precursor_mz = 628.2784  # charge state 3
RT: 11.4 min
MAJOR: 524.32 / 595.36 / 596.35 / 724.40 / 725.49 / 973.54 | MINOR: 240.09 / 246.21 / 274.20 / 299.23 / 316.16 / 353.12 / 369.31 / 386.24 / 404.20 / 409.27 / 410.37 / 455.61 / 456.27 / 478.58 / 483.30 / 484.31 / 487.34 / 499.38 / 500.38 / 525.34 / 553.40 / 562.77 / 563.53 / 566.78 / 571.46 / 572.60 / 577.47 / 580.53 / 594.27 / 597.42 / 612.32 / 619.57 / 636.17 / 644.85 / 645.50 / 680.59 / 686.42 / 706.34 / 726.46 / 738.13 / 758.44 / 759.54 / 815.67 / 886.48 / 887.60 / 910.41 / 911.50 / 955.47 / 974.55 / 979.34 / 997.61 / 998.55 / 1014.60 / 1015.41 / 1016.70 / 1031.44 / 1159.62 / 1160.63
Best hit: KQENEEQSWEADYAR (confident, 99%)
Bond coverage: 10 of 14; From protein: Caprin family member 2 (Caprin2, A0ABK0M449); Location: 388-402; Organism: Rattus norvegicus; Observed mass: 1881.813 Da; Stretches of unproven order: K1-E3, A14-R15
Peak identities: 246.21: y_2 +AR; 409.27: y_3 +Y; 524.32: y_4 +D; 595.36: y_5 +A; 724.40: y_6 +E; 910.41: y_7 +W; 997.61: y_8 +S; 499.38: y_8(2+); 386.24: b_3 +KQE; 500.38: b_4 +N; 758.44: b_6 +EE; 886.48: b_7 +Q; 973.54: b_8 +S; 487.34: b_8(2+); 1159.62: b_9 +W; 644.85: b_10(2+) +E; 706.34: y_6-H2O; 483.30: b_4-NH3; 612.32: b_5-NH3; 955.47: b_8-H2O; 410.37: y_3 isotope; 525.34: y_4 isotope; 596.35: y_5 isotope; 725.49: y_6 isotope; 759.54: b_6 isotope; 887.60: b_7 isotope; 911.50: y_7 isotope; 974.55: b_8 isotope; 998.55: y_8 isotope

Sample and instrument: Derived from Rattus norvegicus. Sample conditions: strain: CHO; material: cells; genotype: stable expression of RNG140-GFP; treatment: anti-GFP immunoprecipitation; extract: immunoprecipitate, in-gel trypsin digest. Cleavage enzyme: trypsin. MS used: LTQ Orbitrap Elite. Fragment m/z values are accurate only to about 0.5.